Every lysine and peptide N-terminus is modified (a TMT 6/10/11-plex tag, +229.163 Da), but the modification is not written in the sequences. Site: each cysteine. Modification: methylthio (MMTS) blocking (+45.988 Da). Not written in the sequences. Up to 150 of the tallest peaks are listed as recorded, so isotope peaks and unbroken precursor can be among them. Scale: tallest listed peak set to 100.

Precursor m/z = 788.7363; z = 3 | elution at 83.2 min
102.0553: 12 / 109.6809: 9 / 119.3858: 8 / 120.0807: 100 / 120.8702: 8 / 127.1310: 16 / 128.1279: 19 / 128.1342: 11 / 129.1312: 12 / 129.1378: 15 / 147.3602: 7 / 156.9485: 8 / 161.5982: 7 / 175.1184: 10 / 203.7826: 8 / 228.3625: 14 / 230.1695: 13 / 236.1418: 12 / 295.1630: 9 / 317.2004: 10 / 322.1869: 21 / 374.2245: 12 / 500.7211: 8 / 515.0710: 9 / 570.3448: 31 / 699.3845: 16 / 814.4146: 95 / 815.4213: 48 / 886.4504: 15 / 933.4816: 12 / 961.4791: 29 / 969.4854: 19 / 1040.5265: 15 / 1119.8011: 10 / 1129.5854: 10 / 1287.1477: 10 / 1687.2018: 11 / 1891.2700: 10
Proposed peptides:
1. SGPVEDFVSLAM[Oxidation]AGGHLEFR (probable)
Modifications: oxidation on M12; Calculated mass: 2363.1783 Da; Error: +3.7 ppm; Explained intensity: 79%; Protein match: Basement membrane-specific heparan sulfate proteoglycan core protein (HSPG2, G1TN89); Protein positions: 3792-3811; Taxon: Oryctolagus cuniculus
Fragment ions: 102.0553 = Imm-E | 120.0807 = Imm-F | 127.1310 = tag reporter | 128.1279 = tag reporter | 128.1342 = tag reporter | 129.1312 = tag reporter | 129.1378 = tag reporter | 161.5982 = y2^2 | 175.1184 = y1 | 230.1695 = cleaved tag | 317.2004 = b1 | 322.1869 = y2 | 374.2245 = b2 | 570.3448 = b4 | 699.3845 = b5 | 814.4146 = b6 | 815.4213 = b6 13C | 886.4504 = y8 | 933.4816 = a7 | 961.4791 = b7 | 969.4854 = y9-CH4SO | 1040.5265 = y10-CH4SO | 1129.5854 = b9-H2O

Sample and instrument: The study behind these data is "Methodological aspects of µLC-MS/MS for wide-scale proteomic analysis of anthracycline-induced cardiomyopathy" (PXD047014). The sample was prepared from Oryctolagus cuniculus. Recorded for this sample: strain: New Zealand White; material: left ventricular myocardium; tmt channels: daunorubicin-treated and saline control, 3 animals each. enzyme=trypsin. Setup: Q Exactive, HCD.